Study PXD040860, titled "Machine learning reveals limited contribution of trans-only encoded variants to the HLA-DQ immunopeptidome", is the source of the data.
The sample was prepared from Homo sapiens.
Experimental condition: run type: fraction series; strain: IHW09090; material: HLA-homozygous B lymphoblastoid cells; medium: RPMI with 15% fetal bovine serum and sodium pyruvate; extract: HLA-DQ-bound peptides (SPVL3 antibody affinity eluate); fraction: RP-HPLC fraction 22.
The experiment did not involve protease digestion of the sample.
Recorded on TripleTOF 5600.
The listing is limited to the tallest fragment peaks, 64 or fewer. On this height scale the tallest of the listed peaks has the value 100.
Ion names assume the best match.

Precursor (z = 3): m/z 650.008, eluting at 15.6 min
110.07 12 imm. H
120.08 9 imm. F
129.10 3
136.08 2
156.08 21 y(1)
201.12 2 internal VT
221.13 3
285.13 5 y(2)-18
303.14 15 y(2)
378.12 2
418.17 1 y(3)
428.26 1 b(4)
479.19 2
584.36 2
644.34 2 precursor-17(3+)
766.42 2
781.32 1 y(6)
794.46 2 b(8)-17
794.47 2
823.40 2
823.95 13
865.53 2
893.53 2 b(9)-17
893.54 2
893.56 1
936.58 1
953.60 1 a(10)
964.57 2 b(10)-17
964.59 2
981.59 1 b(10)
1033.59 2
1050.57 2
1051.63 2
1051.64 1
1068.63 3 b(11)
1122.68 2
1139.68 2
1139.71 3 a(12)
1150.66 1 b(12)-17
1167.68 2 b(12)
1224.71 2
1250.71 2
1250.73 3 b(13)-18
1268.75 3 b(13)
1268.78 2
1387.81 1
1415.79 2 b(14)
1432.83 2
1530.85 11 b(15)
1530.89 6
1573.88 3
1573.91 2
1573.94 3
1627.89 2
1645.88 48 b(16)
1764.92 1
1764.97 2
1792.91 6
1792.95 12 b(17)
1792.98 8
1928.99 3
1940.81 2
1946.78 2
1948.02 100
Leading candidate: IASRVRGAVASVTFDDFH (confidence 99%)
Formula: C86H134N26O26
Intensity explained: 46%
Bonds covered: 9 of 17
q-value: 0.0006
Protein: Major vault protein (MVP, Q14764)
Organism: Homo sapiens
Neutral mass: 1947.002 Da
Order not fixed by the main ion series: I1-R4, V5-A10